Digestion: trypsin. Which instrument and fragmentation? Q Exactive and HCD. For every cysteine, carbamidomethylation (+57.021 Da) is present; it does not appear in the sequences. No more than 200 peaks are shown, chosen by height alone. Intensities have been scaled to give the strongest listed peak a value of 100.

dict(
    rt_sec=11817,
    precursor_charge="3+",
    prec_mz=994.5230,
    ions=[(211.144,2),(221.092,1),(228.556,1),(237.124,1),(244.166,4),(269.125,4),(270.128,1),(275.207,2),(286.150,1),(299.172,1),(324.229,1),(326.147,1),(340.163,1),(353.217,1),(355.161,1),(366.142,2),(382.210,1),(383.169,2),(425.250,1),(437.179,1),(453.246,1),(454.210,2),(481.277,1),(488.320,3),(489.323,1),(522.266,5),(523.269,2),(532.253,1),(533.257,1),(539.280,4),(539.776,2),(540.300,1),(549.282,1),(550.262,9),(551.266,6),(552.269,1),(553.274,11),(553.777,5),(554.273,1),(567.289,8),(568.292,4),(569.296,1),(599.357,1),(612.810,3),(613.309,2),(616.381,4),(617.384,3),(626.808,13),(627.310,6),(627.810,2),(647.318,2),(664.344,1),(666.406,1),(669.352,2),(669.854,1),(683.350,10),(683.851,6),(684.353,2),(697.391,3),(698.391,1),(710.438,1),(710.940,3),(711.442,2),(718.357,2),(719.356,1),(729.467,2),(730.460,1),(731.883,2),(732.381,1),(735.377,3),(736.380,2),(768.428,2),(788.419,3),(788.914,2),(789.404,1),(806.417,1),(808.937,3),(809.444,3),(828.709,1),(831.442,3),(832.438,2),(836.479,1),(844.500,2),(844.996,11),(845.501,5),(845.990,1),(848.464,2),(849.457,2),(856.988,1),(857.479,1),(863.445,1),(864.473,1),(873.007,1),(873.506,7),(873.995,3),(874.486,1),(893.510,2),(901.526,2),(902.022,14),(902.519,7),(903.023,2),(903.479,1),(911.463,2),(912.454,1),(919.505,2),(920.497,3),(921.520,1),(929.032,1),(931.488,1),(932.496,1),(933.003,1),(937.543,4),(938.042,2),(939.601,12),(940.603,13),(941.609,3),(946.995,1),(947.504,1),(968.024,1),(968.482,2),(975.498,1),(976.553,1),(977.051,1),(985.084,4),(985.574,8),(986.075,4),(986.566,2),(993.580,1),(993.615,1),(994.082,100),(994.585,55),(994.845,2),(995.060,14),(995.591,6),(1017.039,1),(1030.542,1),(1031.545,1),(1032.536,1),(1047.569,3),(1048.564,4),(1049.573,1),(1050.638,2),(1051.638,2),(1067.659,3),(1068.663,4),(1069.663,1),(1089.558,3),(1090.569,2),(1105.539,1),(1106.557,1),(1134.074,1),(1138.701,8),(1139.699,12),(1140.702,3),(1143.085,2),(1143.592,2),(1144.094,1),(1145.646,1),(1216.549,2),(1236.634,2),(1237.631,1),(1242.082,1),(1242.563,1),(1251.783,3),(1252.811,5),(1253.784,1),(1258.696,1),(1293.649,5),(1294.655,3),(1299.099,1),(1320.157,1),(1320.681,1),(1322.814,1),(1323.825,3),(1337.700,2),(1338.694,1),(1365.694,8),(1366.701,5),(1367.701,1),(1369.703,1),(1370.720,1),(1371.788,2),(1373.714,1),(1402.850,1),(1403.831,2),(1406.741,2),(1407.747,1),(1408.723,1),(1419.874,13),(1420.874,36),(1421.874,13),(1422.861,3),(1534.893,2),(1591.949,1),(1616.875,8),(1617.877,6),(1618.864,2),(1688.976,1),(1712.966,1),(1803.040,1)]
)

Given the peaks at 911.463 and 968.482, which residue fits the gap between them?
The gap equals 57.019 and corresponds to glycine (G), which has a residue mass of 57.021.

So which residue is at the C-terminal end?
Lysine, written K.

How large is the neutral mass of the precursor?
Neutral mass: 2980.547 Da; formula: (m/z − 1.00728) × 3.

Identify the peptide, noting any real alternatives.
[Gln->pyro-Glu]-QQTVRLSDGHFIPILGFGTYAPQEVPK
Estimated probability: 0.99

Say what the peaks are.
  244.166 y(2)
  324.229 IPI internal
  355.161 PQE internal
  553.274 b(10)^2+
  553.777 b(10)^2+ isotope
  554.273 b(10)^2+ 2nd isotope
  626.808 b(11)^2+
  627.310 b(11)^2+ isotope
  627.810 b(11)^2+ 2nd isotope
  683.350 b(12)^2+
  683.851 b(12)^2+ isotope
  684.353 b(12)^2+ 2nd isotope
  697.391 y(6)
  698.391 y(6) isotope
  731.883 b(13)^2+
  732.381 b(13)^2+ isotope
  768.428 y(7)
  788.419 b(14)^2+
  788.914 b(14)^2+ isotope
  808.937 y(15)^2+
  809.444 y(15)^2+ isotope
  864.473 b(16)-H2O^2+
  911.463 b(8)
  931.488 y(8)
  932.496 y(8) isotope
  946.995 b(17)^2+
  947.504 b(17)^2+ isotope
  968.482 b(9)
  1017.039 b(19)-H2O^2+
  1032.536 y(9)
  1089.558 y(10)
  1090.569 y(10) isotope
  1105.539 b(10)
  1134.074 b(21)-H2O^2+
  1143.085 b(21)^2+
  1143.592 b(21)^2+ isotope
  1144.094 b(21)^2+ 2nd isotope
  1236.634 y(11)
  1237.631 y(11) isotope
  1293.649 y(12)
  1294.655 y(12) isotope
  1320.157 b(24)^2+
  1337.700 a(12)
  1338.694 a(12) isotope
  1365.694 b(12)
  1366.701 b(12) isotope
  1367.701 b(12) 2nd isotope
  1369.703 b(25)^2+
  1406.741 y(13)
  1407.747 y(13) isotope
  1616.875 y(15)
  1617.877 y(15) isotope

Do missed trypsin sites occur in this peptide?
The peptide has 1, after R5.

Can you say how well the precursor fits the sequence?
Calculated m/z: 994.5222; error: +0.8 ppm.